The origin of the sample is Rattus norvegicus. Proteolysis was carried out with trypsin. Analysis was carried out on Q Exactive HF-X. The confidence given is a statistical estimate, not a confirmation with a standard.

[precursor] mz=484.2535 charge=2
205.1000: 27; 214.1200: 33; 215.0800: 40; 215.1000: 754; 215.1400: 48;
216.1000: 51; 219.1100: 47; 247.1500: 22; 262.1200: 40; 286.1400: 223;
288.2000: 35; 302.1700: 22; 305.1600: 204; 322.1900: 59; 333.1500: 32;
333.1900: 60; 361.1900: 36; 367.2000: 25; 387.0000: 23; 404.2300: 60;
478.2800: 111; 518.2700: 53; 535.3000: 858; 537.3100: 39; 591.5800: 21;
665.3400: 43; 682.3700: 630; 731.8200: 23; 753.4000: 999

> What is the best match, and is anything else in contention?
- DVAFGGVFR	0.99

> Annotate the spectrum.
y7: 753.4000
y5: 535.3000
b2: 215.1000
y6: 682.3700
b3: 286.1400
y2-NH3: 305.1600
y4: 478.2800
y3-NH3: 404.2300
y2: 322.1900
y5-NH3: 518.2700
y6-NH3: 665.3400
int FGG: 262.1200
int FGGV: 361.1900
int GGV: 214.1200

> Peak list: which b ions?
b2 and b3.

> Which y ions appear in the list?
y2, y4, y5, y6 and y7.